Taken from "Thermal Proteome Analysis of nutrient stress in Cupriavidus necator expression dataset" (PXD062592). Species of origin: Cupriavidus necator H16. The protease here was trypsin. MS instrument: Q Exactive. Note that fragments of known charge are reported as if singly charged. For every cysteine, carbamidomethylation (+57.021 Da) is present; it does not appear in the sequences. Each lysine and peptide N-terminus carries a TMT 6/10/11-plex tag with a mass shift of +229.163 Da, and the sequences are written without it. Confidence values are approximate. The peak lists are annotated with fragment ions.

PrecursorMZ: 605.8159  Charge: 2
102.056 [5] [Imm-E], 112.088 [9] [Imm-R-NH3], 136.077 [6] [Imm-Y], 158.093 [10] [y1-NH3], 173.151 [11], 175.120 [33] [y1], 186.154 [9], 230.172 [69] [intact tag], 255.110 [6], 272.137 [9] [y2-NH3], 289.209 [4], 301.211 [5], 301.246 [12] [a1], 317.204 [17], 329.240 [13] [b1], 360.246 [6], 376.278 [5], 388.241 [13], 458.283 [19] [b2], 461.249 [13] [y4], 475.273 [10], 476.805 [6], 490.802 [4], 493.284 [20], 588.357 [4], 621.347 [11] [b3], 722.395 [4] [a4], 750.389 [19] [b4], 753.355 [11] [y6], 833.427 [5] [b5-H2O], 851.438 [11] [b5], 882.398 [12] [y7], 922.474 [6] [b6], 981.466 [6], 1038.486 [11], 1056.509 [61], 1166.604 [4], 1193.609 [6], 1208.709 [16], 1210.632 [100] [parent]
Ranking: {"VEYETANR": 0.99}
Precursor error: -1.7 ppm; Bond coverage: 7 of 7; Neutral mass: 1209.617 Da